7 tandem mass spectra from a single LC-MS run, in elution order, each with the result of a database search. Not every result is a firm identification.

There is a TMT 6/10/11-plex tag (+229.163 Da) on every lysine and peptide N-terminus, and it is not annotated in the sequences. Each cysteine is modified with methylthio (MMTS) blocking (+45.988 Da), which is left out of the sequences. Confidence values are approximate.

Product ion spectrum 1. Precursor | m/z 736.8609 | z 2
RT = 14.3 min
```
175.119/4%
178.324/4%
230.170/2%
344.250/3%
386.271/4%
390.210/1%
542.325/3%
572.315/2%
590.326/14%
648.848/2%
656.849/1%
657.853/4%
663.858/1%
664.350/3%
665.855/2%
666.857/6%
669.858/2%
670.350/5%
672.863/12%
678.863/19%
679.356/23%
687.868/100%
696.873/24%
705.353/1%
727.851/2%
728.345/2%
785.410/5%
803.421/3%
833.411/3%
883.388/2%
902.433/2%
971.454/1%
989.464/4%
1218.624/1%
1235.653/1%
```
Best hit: RSS(+79.97)QDSLNTR [0.75]; alternatively RS(+79.97)SQDSLNTR [0.15]
Localization is not certain.
Ions assigned (first sequence): 175.119 = y1, 230.170 = tag ion, 386.271 = b1, 390.210 = y3, 542.325 = b3-H3PO4, 572.315 = y5-H2O, 590.326 = y5, 687.868 = precursor-H3PO4^2+, 705.353 = y6, 727.851 = precursor-H2O^2+, 728.345 = precursor-NH3^2+, 785.410 = b5-H3PO4, 833.411 = y7, 883.388 = b5, 902.433 = y8-H3PO4, 989.464 = y9-H3PO4

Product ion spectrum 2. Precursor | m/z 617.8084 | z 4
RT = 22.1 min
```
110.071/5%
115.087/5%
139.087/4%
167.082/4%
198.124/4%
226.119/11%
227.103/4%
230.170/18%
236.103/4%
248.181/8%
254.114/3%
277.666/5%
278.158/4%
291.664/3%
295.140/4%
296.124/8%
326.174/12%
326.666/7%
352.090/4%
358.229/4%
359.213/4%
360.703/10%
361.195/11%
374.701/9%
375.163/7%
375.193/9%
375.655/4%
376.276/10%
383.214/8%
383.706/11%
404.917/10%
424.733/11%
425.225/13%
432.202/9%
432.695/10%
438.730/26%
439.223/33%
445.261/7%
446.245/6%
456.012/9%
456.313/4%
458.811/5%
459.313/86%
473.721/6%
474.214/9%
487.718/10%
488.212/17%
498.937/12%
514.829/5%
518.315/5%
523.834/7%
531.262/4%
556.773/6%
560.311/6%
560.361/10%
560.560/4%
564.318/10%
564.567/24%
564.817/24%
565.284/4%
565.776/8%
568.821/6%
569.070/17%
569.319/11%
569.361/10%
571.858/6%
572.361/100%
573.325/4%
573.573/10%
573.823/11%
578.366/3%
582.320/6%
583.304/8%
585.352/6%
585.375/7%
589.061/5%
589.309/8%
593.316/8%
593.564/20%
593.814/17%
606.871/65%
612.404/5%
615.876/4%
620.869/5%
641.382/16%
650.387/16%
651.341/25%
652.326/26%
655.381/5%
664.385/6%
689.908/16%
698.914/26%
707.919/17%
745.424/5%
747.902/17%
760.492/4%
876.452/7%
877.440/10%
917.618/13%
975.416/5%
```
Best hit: QSHS(+79.97)PQPSS(+79.97)PEPSKK [0.85]; alternatively QSHS(+79.97)PQPS(+79.97)SPEPSKK [0.15]
Localization is not certain.
Formula: C92[13C]12H171N24[15N]3O37P2; Residues the ladder does not order: P5-Q6, P7-S9, P12-K14
Ions assigned (first sequence): 110.071 = immonium H, 198.124 = PQ-CO internal, 226.119 = PQ internal, 227.103 = PE internal, 230.170 = tag ion, 291.664 = b3^2+, 326.174 = b4-H3PO4^2+, 352.090 = PSS(+79.97) internal, 358.229 = b1, 374.701 = b5-H3PO4^2+, 375.163 = b4^2+, 376.276 = y1, 438.730 = b6-H3PO4^2+, 445.261 = b2, 459.313 = y4^2+, 487.718 = b6^2+, 498.937 = y9^3+, 514.829 = y5-H2O^2+, 523.834 = y5^2+, 572.361 = y6^2+, 582.320 = b3, 593.316 = precursor-H3PO4^4+, 593.564 = precursor-H3PO4^4+ isotope, 593.814 = precursor-H3PO4^4+ 2nd isotope, 606.871 = y7-H3PO4^2+, 650.387 = y8-H3PO4^2+, 651.341 = b4-H3PO4, 698.914 = y9-H3PO4^2+, 747.902 = y9^2+, 876.452 = b6-H3PO4, 917.618 = y4

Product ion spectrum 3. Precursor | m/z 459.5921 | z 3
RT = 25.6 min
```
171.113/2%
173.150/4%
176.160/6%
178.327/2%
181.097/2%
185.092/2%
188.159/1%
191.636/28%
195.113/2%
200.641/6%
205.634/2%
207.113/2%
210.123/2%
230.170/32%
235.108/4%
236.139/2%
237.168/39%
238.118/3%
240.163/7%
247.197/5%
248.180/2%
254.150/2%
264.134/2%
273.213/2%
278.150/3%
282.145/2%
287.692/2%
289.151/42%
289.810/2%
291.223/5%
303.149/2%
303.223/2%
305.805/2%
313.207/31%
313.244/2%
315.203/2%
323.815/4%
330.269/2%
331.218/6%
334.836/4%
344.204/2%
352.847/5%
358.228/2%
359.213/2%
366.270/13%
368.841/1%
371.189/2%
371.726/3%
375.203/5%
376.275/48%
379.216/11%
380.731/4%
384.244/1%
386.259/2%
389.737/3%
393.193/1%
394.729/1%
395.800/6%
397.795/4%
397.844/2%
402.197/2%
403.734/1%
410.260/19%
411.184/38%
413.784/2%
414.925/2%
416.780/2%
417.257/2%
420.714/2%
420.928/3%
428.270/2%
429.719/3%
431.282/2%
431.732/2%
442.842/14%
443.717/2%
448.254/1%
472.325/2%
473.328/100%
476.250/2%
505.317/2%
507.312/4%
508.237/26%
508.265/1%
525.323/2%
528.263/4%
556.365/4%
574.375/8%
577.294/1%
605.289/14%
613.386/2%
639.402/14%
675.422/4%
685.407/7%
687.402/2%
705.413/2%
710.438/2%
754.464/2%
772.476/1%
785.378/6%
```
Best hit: T(+79.97)PPPTTPK [0.99]
Formula: C54[13C]8H104N11[15N]2O19P; Residues the ladder does not order: none
Ions assigned: 195.113 = PP internal, 230.170 = tag ion, 237.168 = y2^2+, 287.692 = y3^2+, 376.275 = y1, 410.260 = b2-H3PO4, 411.184 = b1, 473.328 = y2, 507.312 = b3-H3PO4, 508.237 = b2, 556.365 = y3-H2O, 574.375 = y3, 577.294 = a3, 605.289 = b3, 675.422 = y4, 705.413 = b5-H3PO4, 754.464 = y5-H2O, 772.476 = y5, 785.378 = b5-H2O

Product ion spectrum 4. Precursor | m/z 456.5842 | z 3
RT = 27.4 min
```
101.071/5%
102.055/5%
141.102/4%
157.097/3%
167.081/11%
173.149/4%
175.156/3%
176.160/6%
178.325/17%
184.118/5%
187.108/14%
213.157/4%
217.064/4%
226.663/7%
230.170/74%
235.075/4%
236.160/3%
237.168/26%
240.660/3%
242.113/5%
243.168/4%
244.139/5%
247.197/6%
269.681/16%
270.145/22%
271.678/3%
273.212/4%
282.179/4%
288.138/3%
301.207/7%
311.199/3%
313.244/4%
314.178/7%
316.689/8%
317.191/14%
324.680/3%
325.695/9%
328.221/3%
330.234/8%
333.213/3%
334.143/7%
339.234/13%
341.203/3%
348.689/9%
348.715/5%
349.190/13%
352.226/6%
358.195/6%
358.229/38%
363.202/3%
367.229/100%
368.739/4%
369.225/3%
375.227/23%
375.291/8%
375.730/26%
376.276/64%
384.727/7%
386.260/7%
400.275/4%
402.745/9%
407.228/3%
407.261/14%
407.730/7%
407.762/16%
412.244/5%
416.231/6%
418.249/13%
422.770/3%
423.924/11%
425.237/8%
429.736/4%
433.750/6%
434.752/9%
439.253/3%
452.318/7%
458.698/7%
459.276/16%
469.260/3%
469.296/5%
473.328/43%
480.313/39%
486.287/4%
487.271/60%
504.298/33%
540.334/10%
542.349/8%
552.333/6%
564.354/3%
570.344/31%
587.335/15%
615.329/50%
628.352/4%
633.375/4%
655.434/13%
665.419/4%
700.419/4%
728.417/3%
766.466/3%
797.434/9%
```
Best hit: QEQLS(+79.97)PK [0.99]
Formula: C51[13C]8H101N12[15N]2O20P; Residues the ladder does not order: none
Ions assigned: 101.071 = immonium Q, 102.055 = immonium E, 230.170 = tag ion, 237.168 = y2^2+, 271.678 = y3-H3PO4^2+, 328.221 = y4-H3PO4^2+, 330.234 = a1, 358.229 = b1, 376.276 = y1, 423.924 = precursor-H3PO4^3+, 459.276 = a2, 469.260 = b2-H2O, 473.328 = y2, 487.271 = b2, 542.349 = y3-H3PO4, 587.335 = a3, 615.329 = b3, 655.434 = y4-H3PO4, 700.419 = a4, 728.417 = b4, 797.434 = b5-H3PO4

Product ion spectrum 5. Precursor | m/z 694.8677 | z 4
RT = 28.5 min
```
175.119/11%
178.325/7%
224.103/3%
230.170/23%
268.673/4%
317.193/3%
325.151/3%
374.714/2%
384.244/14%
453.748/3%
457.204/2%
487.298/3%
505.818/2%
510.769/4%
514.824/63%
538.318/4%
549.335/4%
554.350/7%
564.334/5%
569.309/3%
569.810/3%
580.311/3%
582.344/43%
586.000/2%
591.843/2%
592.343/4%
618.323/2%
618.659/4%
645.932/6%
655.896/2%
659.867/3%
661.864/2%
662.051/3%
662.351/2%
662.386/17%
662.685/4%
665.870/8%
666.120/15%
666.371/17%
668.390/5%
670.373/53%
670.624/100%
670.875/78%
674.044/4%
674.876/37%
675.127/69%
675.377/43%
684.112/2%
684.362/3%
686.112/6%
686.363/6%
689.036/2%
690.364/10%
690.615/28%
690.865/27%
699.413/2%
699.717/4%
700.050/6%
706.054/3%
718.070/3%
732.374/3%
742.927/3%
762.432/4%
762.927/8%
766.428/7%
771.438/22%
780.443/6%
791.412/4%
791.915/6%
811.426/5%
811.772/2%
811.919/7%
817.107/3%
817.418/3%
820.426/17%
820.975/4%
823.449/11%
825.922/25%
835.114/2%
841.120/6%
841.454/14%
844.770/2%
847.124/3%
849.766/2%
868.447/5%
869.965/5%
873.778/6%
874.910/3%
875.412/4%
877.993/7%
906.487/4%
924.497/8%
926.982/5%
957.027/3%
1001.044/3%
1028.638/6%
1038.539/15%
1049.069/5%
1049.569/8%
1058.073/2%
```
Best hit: PGPTPSGTNVGSSGRS(+79.97)PSKAVAAR [0.99]
Formula: C108[13C]8H197N34[15N]2O40P; Residues the ladder does not order: P3-T4, P5-S6, S12-R15, P17-K19, A20-V21
Ions assigned: 175.119 = y1, 230.170 = tag ion, 317.193 = y3, 384.244 = b2, 457.204 = PSGTN internal, 487.298 = y5, 505.818 = y8-H2O^2+, 514.824 = y8^2+, 549.335 = y9-H3PO4^2+, 554.350 = a4, 564.334 = b4-H2O, 580.311 = y15^3+, 582.344 = b4, 618.323 = y16^3+, 618.659 = y16^3+ isotope, 655.896 = y11-H3PO4^2+, 670.373 = precursor-H3PO4^4+, 670.624 = precursor-H3PO4^4+ isotope, 670.875 = precursor-H3PO4^4+ 2nd isotope, 690.364 = precursor-H2O^4+, 690.615 = precursor-NH3^4+, 690.865 = precursor-NH3^4+ isotope, 699.413 = y12-H3PO4^2+, 732.374 = y20^3+, 742.927 = y13-H3PO4^2+, 766.428 = b6, 771.438 = y14-H3PO4^2+, 791.412 = b15^2+, 791.915 = y13^2+, 811.426 = y14-H2O^2+, 811.919 = y14-NH3^2+, 817.418 = y23^3+, 820.426 = y14^2+, 820.975 = y15-H3PO4^2+, 823.449 = b7, 825.922 = b16-H3PO4^2+, 869.965 = y15^2+, 874.910 = b16^2+, 875.412 = b16^2+ isotope, 877.993 = y16-H3PO4^2+, 906.487 = b8-H2O, 924.497 = b8, 926.982 = y16^2+, 957.027 = y18-H3PO4^2+, 1028.638 = y8, 1038.539 = b9, 1049.069 = y20-H3PO4^2+, 1049.569 = y20-H3PO4^2+ isotope

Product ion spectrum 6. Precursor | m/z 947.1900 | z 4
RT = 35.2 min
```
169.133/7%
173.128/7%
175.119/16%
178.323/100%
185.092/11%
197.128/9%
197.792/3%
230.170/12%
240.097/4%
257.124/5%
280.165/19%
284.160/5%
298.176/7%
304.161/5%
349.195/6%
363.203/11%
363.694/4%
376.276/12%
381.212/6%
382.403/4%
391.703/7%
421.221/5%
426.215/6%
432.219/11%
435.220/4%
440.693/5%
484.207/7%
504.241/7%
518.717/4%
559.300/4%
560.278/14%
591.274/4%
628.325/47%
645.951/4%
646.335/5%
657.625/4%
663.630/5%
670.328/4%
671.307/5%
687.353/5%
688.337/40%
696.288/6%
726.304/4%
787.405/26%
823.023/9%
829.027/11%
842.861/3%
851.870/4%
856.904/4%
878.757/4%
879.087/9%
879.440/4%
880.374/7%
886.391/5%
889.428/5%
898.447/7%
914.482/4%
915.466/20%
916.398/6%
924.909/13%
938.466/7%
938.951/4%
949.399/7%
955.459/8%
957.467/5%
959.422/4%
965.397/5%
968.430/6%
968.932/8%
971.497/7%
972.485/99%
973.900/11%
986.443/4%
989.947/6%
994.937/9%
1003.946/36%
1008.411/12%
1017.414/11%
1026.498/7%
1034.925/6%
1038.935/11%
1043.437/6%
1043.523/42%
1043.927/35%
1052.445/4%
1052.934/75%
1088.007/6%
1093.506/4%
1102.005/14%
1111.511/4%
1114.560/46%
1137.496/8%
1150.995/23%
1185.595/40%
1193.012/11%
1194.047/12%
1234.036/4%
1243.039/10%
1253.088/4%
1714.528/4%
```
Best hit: GGTGGS(+79.97)PGSSSSSGSSREDSAPVTTVAAAGQVQQQQR [0.85]
Formula: C144[13C]4H247N49[15N]O64P; Residues the ladder does not order: G1-G5, P7-G8, S9-R17, P22-V23, T24-A29, Q31-V32
Ions assigned: 175.119 = y1, 230.170 = tag ion, 257.124 = AGQ internal, 280.165 = PVT-H2O internal, 298.176 = PVT internal, 559.300 = b5, 628.325 = b6-H3PO4, 670.328 = y5-NH3, 687.353 = y5, 726.304 = b6, 842.861 = b17-H2O^2+, 851.870 = b17^2+, 880.374 = b8, 914.482 = y7, 916.398 = b18^2+, 924.909 = b19-H3PO4^2+, 949.399 = b9-H2O, 965.397 = b19-NH3^2+, 968.430 = b20-H3PO4^2+, 968.932 = b20-H3PO4^2+ isotope, 971.497 = y8, 973.900 = b19^2+, 1003.946 = b21-H3PO4^2+, 1008.411 = b20-H2O^2+, 1017.414 = b20^2+, 1043.927 = b21-H2O^2+, 1052.934 = b21^2+, 1102.005 = b23-H3PO4^2+, 1150.995 = b23^2+, 1193.012 = b24-NH3^2+, 1243.039 = b25-H2O^2+

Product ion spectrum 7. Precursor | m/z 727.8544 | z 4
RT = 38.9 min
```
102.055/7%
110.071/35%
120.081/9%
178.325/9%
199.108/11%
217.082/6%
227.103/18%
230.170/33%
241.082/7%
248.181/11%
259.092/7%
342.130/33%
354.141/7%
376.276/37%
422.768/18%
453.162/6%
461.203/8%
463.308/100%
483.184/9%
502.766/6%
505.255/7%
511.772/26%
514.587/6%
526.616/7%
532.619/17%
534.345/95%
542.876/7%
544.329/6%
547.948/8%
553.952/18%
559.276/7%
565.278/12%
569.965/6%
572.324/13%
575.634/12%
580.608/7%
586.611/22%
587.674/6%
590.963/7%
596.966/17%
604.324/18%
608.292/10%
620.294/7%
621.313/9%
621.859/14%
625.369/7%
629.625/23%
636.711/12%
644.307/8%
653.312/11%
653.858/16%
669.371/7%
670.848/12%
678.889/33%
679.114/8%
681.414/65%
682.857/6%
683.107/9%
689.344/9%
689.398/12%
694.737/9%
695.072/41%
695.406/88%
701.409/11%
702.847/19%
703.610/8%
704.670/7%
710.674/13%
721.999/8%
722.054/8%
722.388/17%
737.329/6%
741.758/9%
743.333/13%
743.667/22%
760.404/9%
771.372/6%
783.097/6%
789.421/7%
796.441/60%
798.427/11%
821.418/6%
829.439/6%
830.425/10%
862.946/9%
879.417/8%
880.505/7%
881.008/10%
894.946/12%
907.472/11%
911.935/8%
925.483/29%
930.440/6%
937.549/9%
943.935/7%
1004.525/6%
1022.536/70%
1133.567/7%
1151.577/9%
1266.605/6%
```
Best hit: KTSS(+79.97)M(+15.99)SEVHTDEPEDFASK [0.50]; alternatively KTS(+79.97)SM(+15.99)SEVHTDEPEDFASK [0.35]; alternatively KT(+79.97)SSM(+15.99)SEVHTDEPEDFASK [0.10]
Localization is not certain.
Ions assigned (first sequence): 102.055 = immonium E, 110.071 = immonium H, 120.081 = immonium F, 199.108 = EP-CO internal, 217.082 = SE internal, 227.103 = EP internal, 230.170 = tag ion, 342.130 = DEP internal, 354.141 = HTD internal, 376.276 = y1, 422.768 = b4-H3PO4^2+, 463.308 = y2, 483.184 = HTDE internal, 502.766 = y7-H2O^2+, 511.772 = y7^2+, 514.587 = b9^3+, 534.345 = y3, 586.611 = b11^3+, 604.324 = b7-H3PO4^2+, 629.625 = b12^3+, 644.307 = b7-H2O^2+, 653.312 = b7^2+, 653.858 = b8-H3PO4^2+, 681.414 = y4, 702.847 = b8^2+, 722.388 = b9-H3PO4^2+, 743.333 = b15^3+, 743.667 = b15^3+ isotope, 771.372 = b9^2+, 796.441 = y5, 830.425 = b11-H3PO4^2+, 879.417 = b11^2+, 894.946 = b12-H3PO4^2+, 907.472 = y6-H2O, 925.483 = y6, 943.935 = b12^2+, 1004.525 = y7-H2O, 1022.536 = y7, 1133.567 = y8-H2O, 1151.577 = y8, 1266.605 = y9

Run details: Organism of origin: Mus musculus. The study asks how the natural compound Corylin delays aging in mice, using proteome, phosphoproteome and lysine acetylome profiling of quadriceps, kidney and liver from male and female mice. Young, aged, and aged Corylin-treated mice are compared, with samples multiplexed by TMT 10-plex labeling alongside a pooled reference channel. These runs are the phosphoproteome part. The sample: strain: C57BL/6J; material: quadriceps muscle; extract: TiO2 phosphopeptide enrichment (acetyl-lysine flow-through); sex: male; mixed groups: young, aged, aged + Corylin, pooled reference. Protease for the digest: trypsin. Recorded on Orbitrap Fusion Lumos.